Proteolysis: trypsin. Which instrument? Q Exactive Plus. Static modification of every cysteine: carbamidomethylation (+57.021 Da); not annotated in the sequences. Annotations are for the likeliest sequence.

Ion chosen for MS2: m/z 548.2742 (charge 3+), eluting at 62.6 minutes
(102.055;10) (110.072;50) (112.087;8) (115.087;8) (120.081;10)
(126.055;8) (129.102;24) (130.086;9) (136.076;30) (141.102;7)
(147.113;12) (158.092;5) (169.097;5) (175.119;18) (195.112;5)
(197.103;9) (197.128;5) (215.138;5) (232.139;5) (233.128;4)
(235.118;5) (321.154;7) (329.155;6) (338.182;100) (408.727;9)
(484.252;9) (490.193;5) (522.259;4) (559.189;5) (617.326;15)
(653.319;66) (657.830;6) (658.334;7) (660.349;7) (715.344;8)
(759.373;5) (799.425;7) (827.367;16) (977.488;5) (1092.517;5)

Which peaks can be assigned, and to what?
{"112.087": "immonium R-NH3", "120.081": "immonium F", "136.076": "immonium Y", "158.092": "y1-NH3", "175.119": "y1", "197.103": "b2-NH3", "321.154": "y2-NH3", "329.155": "b3", "338.182": "y2", "408.727": "b7++", "490.193": "int(PYND)", "653.319": "b11++", "657.830": "y10++", "658.334": "y10++ isotope", "660.349": "b6", "715.344": "y11++", "799.425": "b7-NH3", "827.367": "y6"}

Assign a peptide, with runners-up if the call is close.
GRDFALRPYNDYR
Confidence: 0.99